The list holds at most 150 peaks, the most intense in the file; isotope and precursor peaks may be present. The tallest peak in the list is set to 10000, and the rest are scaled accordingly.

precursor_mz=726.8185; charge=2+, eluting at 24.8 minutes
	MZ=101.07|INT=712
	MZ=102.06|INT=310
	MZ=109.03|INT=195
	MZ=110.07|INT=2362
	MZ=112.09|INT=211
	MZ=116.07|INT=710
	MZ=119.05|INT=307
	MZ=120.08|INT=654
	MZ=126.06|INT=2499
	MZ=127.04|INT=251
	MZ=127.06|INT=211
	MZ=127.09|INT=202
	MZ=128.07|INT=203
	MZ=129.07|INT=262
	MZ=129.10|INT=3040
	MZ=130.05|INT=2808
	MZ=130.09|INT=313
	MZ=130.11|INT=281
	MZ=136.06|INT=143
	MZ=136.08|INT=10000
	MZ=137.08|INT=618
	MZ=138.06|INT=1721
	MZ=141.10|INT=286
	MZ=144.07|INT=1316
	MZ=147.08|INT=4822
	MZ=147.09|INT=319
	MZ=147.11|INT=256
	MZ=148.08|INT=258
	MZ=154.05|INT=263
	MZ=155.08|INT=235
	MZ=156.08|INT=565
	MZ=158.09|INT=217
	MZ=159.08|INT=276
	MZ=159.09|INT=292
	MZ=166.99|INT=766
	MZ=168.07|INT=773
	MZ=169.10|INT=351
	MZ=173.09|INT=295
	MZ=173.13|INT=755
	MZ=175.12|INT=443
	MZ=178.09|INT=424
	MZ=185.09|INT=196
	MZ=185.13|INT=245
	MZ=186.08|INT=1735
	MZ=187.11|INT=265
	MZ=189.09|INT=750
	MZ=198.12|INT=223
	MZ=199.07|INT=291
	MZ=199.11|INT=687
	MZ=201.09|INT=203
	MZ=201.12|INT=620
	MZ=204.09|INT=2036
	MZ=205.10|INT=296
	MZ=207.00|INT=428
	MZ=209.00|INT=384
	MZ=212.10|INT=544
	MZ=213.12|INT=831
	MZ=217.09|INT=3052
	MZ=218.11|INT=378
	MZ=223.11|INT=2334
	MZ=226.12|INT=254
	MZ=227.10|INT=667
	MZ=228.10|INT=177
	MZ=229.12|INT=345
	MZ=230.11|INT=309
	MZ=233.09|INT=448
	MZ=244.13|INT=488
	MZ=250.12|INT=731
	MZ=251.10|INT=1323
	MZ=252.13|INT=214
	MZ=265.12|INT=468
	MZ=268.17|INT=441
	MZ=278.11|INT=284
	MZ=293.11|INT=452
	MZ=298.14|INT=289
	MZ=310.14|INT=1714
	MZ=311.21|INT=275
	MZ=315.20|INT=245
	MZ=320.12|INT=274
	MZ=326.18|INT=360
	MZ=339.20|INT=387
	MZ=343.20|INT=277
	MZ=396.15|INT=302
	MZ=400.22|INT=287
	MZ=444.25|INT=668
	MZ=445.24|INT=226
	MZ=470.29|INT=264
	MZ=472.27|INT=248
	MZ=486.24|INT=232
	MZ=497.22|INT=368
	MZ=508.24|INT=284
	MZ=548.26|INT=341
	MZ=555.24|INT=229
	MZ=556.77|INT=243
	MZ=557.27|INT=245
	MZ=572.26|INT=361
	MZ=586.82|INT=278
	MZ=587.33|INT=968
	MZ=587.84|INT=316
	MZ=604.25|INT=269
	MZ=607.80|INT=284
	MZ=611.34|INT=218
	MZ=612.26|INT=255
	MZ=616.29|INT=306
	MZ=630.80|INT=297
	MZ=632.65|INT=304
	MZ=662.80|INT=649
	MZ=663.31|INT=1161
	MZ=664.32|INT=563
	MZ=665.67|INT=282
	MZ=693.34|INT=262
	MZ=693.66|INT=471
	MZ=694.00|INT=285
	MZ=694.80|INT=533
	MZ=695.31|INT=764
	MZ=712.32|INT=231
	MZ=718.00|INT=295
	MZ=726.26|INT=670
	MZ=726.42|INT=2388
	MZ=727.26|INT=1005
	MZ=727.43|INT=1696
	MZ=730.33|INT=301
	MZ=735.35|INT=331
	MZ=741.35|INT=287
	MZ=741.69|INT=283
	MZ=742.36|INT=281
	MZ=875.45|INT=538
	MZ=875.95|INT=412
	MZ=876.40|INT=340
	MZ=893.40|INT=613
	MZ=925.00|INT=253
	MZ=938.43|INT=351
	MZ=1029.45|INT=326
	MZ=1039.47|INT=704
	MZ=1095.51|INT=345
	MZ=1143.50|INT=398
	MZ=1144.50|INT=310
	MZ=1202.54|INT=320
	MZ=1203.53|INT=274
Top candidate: YSYTDKDGVNYQ, probability 0.99
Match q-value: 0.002
Fragment matches:
147.08,y1
310.14,y2
695.31,y6
938.43,y8
1039.47,y9
1202.54,y10
251.10,b2
1029.45,b9
1143.50,b10
572.26,b10^2
129.07,y1-H2O
130.05,y1-NH3
293.11,y2-NH3
233.09,b2-H2O
396.15,b3-H2O
223.11,a2
400.22,int(KDGV)
508.24,int(YTDK)
101.07,imm(Q)
136.08,imm(Y)
137.08,imm(Y) 13C
148.08,y1 13C
1144.50,b10 13C

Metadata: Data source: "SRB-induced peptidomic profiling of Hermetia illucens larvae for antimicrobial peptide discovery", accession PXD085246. Sample organism: Hermetia illucens. Was there a digestion step? No, the peptides were measured without protease treatment. The instrument was Q Exactive HF-X, and the fragmentation method was HCD.